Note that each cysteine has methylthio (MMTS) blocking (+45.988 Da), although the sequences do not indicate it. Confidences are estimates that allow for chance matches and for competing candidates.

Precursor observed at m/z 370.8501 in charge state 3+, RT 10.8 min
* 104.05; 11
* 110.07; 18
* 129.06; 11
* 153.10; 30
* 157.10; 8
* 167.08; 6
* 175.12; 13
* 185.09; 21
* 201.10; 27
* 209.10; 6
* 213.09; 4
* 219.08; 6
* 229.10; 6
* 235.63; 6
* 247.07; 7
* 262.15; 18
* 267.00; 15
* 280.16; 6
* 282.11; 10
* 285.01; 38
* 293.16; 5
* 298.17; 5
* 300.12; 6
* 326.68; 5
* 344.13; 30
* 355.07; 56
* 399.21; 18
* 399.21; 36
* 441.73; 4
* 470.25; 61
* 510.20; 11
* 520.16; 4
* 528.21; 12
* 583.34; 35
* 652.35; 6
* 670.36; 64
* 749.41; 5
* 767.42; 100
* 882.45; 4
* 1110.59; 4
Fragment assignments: y1+ +R (175.12); y2+ +S (262.15); y3+ +H (399.21); y4+ +A (470.25); y4++ (235.63); y5+ +L (583.34); y6+ +S (670.36); y7+ +P (767.42); y8+ +D (882.45); y8++ (441.73); b2+ +PM (229.10); b3+ +D (344.13); b5+ +PS (528.21); y6-H2O+ (652.35); y6-H2O++ (326.68); y7-H2O+ (749.41); b5-H2O+ (510.20); int. PS-H2O (167.08); int. PS (185.09); int. AH (209.10); int. DP (213.09); int. MD-CO (219.08); int. MD (247.07); int. DPS (300.12); imm(M) (104.05); imm(H) (110.07)
Top candidate: PMDPSLAHSR, probability 99%
Modifications: none | Formula: C46H75N15O15S | Precursor error: -0.3 ppm | Explained intensity: 68% | Backbone bonds with an ion: 8 of 9 | Protein match: Zona pellucida AX (ZPAX, A0A1S6PDB2)

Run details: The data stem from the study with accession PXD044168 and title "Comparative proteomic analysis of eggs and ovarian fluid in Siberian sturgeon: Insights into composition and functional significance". The sample under study is from Acipenser baerii. Digest: trypsin. The mass spectrometer was Orbitrap Exploris 480.